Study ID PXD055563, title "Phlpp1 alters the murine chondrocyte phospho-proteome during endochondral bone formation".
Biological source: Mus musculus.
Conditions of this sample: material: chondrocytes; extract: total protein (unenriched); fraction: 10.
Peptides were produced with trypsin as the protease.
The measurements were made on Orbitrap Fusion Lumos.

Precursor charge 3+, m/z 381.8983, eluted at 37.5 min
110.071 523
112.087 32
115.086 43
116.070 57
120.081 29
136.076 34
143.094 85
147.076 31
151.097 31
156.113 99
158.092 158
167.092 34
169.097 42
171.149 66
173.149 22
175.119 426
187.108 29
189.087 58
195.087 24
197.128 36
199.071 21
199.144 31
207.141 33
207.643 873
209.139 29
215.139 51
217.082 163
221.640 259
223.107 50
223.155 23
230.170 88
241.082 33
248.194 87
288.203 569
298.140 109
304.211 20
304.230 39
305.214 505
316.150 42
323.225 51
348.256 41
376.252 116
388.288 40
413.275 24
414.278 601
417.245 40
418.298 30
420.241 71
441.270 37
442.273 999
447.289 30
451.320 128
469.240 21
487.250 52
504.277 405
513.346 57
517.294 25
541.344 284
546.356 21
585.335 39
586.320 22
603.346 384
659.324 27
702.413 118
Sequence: [TMTpro]-HVVSEIR, high, 99%
Formula: C44[13C]7H87N13[15N]2O14 | Monoisotopic mass: 1142.6732 Da | Backbone bonds with an ion: 6 of 6 | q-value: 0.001 | Protein: Galactokinase (Galk1, Q9R0N0) | Position in protein: 280-286
Interpreted peaks:
m/z 110.071: immonium H
m/z 112.087: immonium R-17
m/z 158.092: y1-17
m/z 169.097: VS-18 internal
m/z 171.149: VV-28 internal
m/z 175.119: y1
m/z 187.108: VS internal
m/z 189.087: SE-28 internal
m/z 199.071: SE-18 internal
m/z 199.144: VV internal
m/z 217.082: SE internal
m/z 221.640: b1^2
m/z 288.203: y2
m/z 298.140: VSE-18 internal
m/z 305.214: whole tag
m/z 316.150: VSE internal
m/z 414.278: a1
m/z 417.245: y3
m/z 442.273: b1
m/z 487.250: y4-17
m/z 504.277: y4
m/z 513.346: a2
m/z 541.344: b2
m/z 585.335: y5-18
m/z 586.320: y5-17
m/z 603.346: y5
m/z 702.413: y6